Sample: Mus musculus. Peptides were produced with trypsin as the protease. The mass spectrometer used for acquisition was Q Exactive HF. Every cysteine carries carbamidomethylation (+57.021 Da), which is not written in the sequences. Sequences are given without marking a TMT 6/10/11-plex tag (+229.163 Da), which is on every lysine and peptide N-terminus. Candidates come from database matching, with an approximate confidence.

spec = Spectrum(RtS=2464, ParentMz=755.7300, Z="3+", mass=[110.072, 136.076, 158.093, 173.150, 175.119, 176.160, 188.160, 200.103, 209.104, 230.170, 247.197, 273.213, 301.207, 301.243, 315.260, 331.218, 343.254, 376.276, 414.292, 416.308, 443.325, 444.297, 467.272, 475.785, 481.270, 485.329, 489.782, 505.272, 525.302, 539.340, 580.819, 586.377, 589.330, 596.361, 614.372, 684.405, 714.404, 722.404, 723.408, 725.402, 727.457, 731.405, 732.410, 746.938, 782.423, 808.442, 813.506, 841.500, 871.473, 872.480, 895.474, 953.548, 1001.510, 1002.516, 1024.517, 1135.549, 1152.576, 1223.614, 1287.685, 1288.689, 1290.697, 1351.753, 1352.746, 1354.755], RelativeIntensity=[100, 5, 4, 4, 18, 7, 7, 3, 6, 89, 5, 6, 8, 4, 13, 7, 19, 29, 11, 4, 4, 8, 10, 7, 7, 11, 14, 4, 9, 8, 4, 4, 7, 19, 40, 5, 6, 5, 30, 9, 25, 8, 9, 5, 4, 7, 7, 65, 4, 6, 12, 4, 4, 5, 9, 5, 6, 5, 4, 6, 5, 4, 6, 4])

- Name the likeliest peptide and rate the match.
  1. LAAELNHAQESM(+15.99)EGYK [99%]

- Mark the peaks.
  110.07 is immonium H; 136.08 is immonium Y; 200.10 is AQ internal; 209.10 is HA internal; 230.17 is whole tag; 315.26 is a1; 343.25 is b1; 376.28 is y1; 414.29 is b2; 481.27 is b7-NH3++; 485.33 is b3; 489.78 is b7++; 525.30 is b8++; 539.34 is y2; 580.82 is b9-NH3++; 586.38 is a4; 589.33 is b9++; 596.36 is y3; 614.37 is b4; 725.40 is y4; 727.46 is b5; 808.44 is y5-CH4SO; 813.51 is a6; 841.50 is b6; 895.47 is y6-CH4SO; 1024.52 is y7-CH4SO; 1152.58 is y8-CH4SO; 1223.61 is y9-CH4SO; 1288.69 is b10-H2O

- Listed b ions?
  b1, b2, b3, b4, b5, b6, b7, b8 and b9.

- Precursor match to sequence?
  The calculated m/z comes out at 755.7244, for an error of +7.5 ppm.

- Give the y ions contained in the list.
  y1, y2, y3 and y4.

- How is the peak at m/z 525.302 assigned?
  m/z 525.302 is identified as b8++, representing the first 8 residues (LAAELNHA), charge 2+.